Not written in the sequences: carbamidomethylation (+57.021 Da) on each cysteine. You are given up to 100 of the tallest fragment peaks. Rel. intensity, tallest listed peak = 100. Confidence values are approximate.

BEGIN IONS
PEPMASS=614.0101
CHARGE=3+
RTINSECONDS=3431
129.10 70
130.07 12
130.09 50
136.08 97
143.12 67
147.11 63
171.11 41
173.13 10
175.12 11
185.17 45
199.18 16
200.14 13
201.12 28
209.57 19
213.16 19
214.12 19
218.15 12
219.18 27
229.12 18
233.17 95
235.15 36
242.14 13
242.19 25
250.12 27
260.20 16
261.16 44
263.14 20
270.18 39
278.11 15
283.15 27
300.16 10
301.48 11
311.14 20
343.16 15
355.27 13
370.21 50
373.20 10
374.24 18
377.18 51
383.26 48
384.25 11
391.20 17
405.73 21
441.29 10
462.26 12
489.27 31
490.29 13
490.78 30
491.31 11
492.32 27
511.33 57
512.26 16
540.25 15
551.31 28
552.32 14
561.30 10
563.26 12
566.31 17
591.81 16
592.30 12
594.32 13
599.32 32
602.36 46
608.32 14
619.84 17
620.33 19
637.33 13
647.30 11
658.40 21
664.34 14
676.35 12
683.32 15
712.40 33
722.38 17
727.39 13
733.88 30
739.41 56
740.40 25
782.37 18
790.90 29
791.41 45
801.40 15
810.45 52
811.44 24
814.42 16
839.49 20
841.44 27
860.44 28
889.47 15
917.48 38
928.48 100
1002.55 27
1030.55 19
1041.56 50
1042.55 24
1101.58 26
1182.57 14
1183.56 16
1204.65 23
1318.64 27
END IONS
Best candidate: VSKAVEVM[+15.9949]IQHVENLK (prob. 90%)
Modified residues: oxidation on M8 | Molecular formula: C80H138N22O25S | Theoretical neutral mass: 1838.9924 Da | Intensity explained: 24% | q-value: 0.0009 | From protein: Inositol 1,4,5-triphosphate receptor associated 2 (IRAG2, Q12912) | Location: 307-322 | Observed mass: 1839.008 Da | Residues whose order the peaks leave open: V1-M8, I9-Q10, V12-E13
Peak assignments: 129.10 = y1-H2O, 130.09 = y1-NH3, 147.11 = y1, 242.19 = y2-H2O, 260.20 = y2, 370.21 = y6^2+, 374.24 = y3, 490.78 = y8^2+, 602.36 = y5, 608.32 = precursor-NH3^3+, 619.84 = b11^2+, 722.38 = y6-NH3, 733.88 = b13^2+, 739.41 = y6, 790.90 = b14^2+, 791.41 = b14^2+ isotope, 860.44 = b8, 1101.58 = b10
Probable co-eluting peptide: IFYVNYLSELSEHVK (3+, m/z 614.33): 261.16 = b2, 599.32 = y5, 637.33 = b5, 712.40 = y6, 841.44 = y7, 928.48 = y8, 1041.56 = y9

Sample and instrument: The analysed material came from Homo sapiens. Conditions of this sample: material: kidney biopsy, formalin-fixed paraffin-embedded; clinical group: focal segmental glomerulosclerosis (children). Proteins were proteolysed with trypsin. Instrument used: Q Exactive HF. Fragmentation used: HCD.